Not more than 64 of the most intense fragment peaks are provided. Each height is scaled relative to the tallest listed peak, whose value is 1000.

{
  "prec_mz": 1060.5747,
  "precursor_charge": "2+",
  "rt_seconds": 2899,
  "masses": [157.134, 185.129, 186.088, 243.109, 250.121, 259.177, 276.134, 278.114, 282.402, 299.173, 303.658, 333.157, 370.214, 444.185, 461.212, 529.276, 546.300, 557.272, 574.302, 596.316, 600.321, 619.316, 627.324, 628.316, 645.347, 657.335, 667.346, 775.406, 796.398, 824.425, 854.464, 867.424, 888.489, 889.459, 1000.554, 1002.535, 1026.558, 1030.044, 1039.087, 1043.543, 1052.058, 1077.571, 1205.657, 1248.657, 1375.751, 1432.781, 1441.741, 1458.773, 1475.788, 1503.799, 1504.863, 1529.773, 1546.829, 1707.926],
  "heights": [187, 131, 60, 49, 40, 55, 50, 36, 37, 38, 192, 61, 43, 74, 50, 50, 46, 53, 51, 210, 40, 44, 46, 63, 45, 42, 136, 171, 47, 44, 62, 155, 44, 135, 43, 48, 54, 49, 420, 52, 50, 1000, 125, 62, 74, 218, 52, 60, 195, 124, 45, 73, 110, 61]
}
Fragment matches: a2 = 157.134, b2 = 185.129, int. GQ = 186.088, int. GQG = 243.109, int. GFA = 276.134, int. IGQ = 299.173, int. QGF = 333.157, b4 = 370.214, b6-NH3 = 557.272, b6 = 574.302, y6 = 596.316, b7-H2O = 627.324, b7-NH3 = 628.316, b7 = 645.347, y7 = 667.346, y8 = 796.398, b10-H2O = 854.464, y9 = 867.424, b11 = 1043.543, precursor-NH3++ = 1052.058, y11 = 1077.571, y12 = 1248.657, y15-NH3 = 1458.773, y15 = 1475.788, y16 = 1546.829
Best match: AIGQGFAGGLK[Carbamyl]PLAEAHGVNIG (confidence 40%)
Observed mass: 2119.135 Da

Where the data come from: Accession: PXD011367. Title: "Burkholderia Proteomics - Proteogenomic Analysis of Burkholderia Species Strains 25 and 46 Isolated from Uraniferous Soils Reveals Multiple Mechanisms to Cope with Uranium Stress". The sample analysed here came from Burkholderia sp. H5.7(2011). The sample: strain: SRS-46; genome: SAMN08567954; material: cells; treatment: uranyl nitrate; dose: 1000 µM uranium; time: 1 day; medium: 4 M medium with 0.04% yeast extract. The protein sample was treated with trypsin for digestion. Instrument used: Q Exactive.